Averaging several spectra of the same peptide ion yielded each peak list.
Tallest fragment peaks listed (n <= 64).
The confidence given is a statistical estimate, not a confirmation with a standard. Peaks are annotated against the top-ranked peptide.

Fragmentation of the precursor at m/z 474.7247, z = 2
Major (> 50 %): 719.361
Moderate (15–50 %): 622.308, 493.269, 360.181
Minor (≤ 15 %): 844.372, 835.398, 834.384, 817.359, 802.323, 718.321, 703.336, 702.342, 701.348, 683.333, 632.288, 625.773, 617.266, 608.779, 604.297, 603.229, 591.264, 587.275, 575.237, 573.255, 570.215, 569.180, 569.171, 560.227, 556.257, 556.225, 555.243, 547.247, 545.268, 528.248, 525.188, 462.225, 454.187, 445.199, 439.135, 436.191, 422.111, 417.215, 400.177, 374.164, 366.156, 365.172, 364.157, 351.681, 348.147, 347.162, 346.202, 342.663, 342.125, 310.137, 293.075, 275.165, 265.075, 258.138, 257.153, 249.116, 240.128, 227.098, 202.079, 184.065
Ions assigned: 202.079 = a2, 227.098 = internal-PE, 257.153 = y2-H2O, 258.138 = y2-NH3, 275.165 = y2, 342.125 = internal-DPE, 346.202 = y3, 347.162 = internal-FAQ, 348.147 = internal-EFA, 360.181 = y6²⁺, 374.164 = internal-PEF, 439.135 = b4-NH3, 445.199 = internal-PEFA, 493.269 = y4, 573.255 = internal-PEFAQ, 575.237 = a5, 603.229 = b5, 604.297 = y5-H2O, 622.308 = y5, 701.348 = y6-H2O, 702.342 = y6-NH3, 703.336 = y6-NH3 13C, 719.361 = y6, 802.323 = b7, 817.359 = y7-NH3, 834.384 = y7, 835.398 = y7 13C
Proposed peptides: {"NDPEFAQK": 0.99}
PTMs: none
Formula: C41H61N11O15
Theoretical neutral mass: 947.4349 Da
Residues whose order the peaks leave open: none

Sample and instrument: Organism of origin: Zea mays. The technique used to fragment the peptides was CID.